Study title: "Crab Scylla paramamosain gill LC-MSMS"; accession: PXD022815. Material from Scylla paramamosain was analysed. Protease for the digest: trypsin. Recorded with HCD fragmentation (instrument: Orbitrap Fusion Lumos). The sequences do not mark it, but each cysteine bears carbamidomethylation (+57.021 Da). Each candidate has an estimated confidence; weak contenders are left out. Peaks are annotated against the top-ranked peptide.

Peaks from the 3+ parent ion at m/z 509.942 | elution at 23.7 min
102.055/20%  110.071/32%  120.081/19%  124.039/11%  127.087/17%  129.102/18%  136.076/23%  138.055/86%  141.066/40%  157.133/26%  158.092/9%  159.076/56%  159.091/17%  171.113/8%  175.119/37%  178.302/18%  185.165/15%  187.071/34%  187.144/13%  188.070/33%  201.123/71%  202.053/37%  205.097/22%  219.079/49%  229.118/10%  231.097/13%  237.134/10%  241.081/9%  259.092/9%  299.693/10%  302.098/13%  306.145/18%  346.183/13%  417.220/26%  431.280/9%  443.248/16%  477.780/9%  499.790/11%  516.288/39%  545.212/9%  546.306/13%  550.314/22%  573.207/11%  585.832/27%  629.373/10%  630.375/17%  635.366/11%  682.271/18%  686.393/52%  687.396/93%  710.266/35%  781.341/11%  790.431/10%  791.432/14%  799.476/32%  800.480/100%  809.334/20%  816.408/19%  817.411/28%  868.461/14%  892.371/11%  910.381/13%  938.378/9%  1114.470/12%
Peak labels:
  102.055 a1
  158.092 y1-NH3
  175.119 y1
  231.097 a2
  241.081 b2-H2O
  259.092 b2
  299.693 y5++
  443.248 y8++
  499.790 y9++
  550.314 y10++
  585.832 y11++
  635.366 y12++
  868.461 y8-NH3
Rank 1: EEVATITGEGRPLR
Posterior probability: 90%
Mods: none
Share of listed intensity explained: 13%
Backbone bonds with an ion: 7 of 13
Observed mass: 1526.804 Da